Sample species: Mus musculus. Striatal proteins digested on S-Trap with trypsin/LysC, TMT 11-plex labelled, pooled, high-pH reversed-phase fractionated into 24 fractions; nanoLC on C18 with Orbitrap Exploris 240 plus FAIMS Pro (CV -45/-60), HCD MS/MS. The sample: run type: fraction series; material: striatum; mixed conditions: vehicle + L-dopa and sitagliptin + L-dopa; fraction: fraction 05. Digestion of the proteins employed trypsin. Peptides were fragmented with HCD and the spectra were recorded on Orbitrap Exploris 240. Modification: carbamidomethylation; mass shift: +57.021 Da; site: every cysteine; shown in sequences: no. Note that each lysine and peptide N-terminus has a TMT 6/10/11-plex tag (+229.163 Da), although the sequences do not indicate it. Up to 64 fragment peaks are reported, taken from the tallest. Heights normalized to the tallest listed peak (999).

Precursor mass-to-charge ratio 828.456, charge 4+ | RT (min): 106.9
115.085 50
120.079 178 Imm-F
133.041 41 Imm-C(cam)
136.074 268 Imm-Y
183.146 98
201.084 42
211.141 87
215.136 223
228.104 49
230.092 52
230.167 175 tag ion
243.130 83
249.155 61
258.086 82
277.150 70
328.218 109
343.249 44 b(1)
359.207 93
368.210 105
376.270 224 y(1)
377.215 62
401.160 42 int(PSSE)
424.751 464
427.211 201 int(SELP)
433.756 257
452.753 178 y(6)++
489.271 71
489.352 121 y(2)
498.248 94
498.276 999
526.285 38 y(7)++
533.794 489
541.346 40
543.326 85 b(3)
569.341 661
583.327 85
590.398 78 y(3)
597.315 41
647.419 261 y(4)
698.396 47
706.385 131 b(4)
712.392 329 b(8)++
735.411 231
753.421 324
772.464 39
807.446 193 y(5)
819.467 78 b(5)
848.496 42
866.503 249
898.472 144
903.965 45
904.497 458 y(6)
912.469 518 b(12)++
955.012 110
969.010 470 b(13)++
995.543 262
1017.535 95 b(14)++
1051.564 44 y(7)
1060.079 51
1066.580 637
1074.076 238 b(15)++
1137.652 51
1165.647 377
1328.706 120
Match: LAEYICSKPSSELPLLFPCGTIK
Posterior probability: 0.99
Monoisotopic mass: 3309.8325 Da | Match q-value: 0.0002 | Order not shown by the fragments: A2-E3, C6-K8, P9-E12